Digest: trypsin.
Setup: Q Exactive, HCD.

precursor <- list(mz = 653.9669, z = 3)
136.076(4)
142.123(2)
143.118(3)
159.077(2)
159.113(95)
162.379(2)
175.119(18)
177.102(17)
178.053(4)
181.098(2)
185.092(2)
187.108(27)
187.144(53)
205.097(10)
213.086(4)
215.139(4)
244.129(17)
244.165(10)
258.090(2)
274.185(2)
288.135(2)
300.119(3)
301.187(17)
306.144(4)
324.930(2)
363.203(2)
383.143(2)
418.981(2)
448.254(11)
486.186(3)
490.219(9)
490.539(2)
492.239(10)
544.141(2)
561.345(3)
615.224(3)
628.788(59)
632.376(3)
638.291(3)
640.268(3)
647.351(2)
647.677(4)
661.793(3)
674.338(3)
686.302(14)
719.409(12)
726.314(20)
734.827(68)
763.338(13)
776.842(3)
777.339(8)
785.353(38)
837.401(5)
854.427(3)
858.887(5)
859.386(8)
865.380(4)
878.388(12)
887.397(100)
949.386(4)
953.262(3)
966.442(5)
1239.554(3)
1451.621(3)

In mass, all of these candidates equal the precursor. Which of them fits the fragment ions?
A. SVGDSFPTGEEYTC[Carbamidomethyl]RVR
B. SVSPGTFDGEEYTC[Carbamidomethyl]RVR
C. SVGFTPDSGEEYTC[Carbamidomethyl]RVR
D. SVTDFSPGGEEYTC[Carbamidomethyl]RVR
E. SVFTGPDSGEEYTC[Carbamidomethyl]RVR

Answer: C, SVGFTPDSGEEYTC[Carbamidomethyl]RVR.

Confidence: high
Ions assigned: y1 175.12; y2 274.19; y6 854.43; y10^2 628.79; y11^2 686.30; y12^2 734.83; y13^2 785.35; y14^2 858.89; y15^2 887.40; b2 187.11; b3 244.13; b5 492.24; y5-NH3 674.34; y6-NH3 837.40; y7-NH3 966.44; y10-NH3 1239.55; y12-NH3 1451.62; y12-NH3^2 726.31; y13-NH3^2 776.84; y15-H2O^2 878.39; a2 159.11; int. GF-CO 177.10; int. PD-CO 185.09; int. GF 205.10; int. PD 213.09; int. GFT-H2O 288.14; int. PDS 300.12; int. GFT 306.14; int. PDSGE 486.19; int. PDSGEE 615.22; immonium Y 136.08; y14^2 isotope 859.39